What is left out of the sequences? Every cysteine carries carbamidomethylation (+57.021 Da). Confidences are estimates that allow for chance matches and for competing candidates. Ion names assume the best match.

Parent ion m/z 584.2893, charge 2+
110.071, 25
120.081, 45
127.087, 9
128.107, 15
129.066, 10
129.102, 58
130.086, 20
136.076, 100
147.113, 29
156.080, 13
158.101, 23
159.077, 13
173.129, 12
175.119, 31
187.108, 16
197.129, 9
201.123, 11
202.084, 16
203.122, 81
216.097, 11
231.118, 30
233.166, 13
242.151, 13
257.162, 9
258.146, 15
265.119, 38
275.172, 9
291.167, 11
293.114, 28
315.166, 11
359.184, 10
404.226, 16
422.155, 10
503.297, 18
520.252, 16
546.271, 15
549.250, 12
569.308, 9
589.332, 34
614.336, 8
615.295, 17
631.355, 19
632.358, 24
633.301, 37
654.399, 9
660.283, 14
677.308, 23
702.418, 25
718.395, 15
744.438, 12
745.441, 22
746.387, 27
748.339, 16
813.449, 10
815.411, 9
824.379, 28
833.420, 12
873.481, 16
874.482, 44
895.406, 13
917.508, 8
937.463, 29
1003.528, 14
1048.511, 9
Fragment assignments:
| m/z | ion |
|---|---|
| 147.113 | y1 +K |
| 291.167 | y3 +SG |
| 549.250 | y5 +EE |
| 677.308 | y6 +Q |
| 824.379 | y7 +F |
| 937.463 | y8 +L |
| 231.118 | b2 +MV |
| 129.102 | y1-H2O |
| 130.086 | y1-NH3 |
| 187.108 | y2-NH3 |
| 660.283 | y6-NH3 |
| 203.122 | a2 |
| 120.081 | immonium F |
Candidates:
#1 MVLFQEESGK, probability 99%
Monoisotopic mass: 1166.5642 Da
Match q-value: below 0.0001
Organism: Homo sapiens

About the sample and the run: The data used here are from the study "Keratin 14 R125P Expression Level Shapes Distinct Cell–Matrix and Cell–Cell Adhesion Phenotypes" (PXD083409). The sample originates from Homo sapiens. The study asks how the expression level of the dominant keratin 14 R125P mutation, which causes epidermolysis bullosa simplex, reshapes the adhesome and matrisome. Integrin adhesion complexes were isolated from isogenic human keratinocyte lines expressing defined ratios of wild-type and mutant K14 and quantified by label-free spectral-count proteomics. The sample: material: integrin adhesion complexes from keratinocytes; time: 72 h culture; extract: DTBP-crosslinked integrin adhesion complex isolation, in-gel trypsin digestion. Enzyme used for proteolysis: trypsin. Measured on Q Exactive HF.